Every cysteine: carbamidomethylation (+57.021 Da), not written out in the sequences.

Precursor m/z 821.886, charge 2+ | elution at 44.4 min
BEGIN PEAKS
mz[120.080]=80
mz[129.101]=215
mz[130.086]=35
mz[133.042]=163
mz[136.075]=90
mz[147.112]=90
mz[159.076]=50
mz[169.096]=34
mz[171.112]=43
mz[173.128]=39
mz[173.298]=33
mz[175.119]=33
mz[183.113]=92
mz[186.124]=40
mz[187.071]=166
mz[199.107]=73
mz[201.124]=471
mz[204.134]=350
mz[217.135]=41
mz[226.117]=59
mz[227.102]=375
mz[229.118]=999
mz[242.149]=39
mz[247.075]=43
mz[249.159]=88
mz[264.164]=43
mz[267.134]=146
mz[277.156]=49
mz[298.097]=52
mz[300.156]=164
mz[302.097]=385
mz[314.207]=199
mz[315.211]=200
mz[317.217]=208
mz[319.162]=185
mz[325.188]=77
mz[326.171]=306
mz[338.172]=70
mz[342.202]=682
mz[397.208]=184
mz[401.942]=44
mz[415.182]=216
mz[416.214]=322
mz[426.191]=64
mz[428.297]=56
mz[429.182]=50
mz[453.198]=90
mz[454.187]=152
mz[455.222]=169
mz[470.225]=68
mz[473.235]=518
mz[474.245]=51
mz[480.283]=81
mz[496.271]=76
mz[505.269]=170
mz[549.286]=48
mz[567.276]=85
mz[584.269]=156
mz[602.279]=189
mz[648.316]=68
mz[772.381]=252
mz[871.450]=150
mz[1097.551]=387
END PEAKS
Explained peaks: 229.118: b2, 473.235: y5, 201.124: a2, 1097.551: y11, 302.097: int DAD, 227.102: int PE, 204.134: y2, 416.214: y4, 326.171: int PEV, 772.381: y8, 415.182: b4, 129.101: y1-H2O, 602.279: y6, 319.162: y3, 397.208: int PEVA, 187.071: int DA, 300.156: b3, 584.269: y6-H2O, 871.450: y9, 147.112: y1, 199.107: int PE-CO, 159.076: int DA-CO, 171.112: int VA, 247.075: int DM, 186.124: y2-H2O, 130.086: y1-NH3
Sequences that fit:
* LDADMPEVAVEGPN(deam)GK (confidence 0.99)
Modifications: deamidation on N14
Chemical formula: C69H111N17O27S
Calculated monoisotopic mass: 1641.7556 Da
Protein: Neuroblast differentiation-associated protein AHNAK (AHNAK, Q09666)
Location: 2353-2368
Species: Homo sapiens
Measured neutral mass: 1641.757 Da
Residues the ladder does not order: L1-D2, P6-E7, A9-V10

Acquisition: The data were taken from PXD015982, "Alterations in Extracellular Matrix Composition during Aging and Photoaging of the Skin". The sample analysed here came from Homo sapiens. Recorded for this sample: material: skin, inner arm (sun-protected); extract: cellular fraction (NaCl/CHAPS). Enzyme used for proteolysis: trypsin. Source instrument: LTQ Orbitrap Velos.